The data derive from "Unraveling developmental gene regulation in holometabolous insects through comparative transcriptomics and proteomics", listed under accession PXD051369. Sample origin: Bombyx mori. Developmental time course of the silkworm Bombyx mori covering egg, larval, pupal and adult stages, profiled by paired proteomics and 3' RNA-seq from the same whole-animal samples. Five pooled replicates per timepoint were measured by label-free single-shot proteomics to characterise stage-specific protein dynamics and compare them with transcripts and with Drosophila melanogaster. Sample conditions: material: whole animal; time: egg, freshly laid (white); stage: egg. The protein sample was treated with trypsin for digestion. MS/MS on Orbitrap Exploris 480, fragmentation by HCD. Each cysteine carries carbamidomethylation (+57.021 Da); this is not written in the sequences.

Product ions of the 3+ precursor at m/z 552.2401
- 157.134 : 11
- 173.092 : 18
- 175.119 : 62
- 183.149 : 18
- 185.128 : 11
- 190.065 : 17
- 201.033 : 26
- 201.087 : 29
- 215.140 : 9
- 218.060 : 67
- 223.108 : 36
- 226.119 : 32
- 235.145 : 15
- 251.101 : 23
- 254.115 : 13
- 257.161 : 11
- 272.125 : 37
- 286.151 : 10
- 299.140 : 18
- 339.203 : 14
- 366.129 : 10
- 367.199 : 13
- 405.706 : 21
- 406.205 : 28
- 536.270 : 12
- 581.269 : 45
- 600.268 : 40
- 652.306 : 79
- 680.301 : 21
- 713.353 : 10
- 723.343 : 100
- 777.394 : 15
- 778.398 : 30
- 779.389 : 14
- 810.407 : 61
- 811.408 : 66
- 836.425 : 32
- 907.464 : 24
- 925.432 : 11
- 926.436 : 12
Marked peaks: y1 175.12, y4++ 272.13, y5 600.27, y6 713.35, y7 810.41, y7++ 405.71, y8 925.43, b2 218.06, a2 190.07, internal SYD 366.13, y8 isotope 926.44
Leading candidate: GCVYSYDPIGHCAR, 0.99
Molecular formula: C70H103N21O22S2; Error: -2.6 ppm; Bond coverage: 7 of 13; Protein match: Proteasome beta subunit (100101166, Q1HQ18)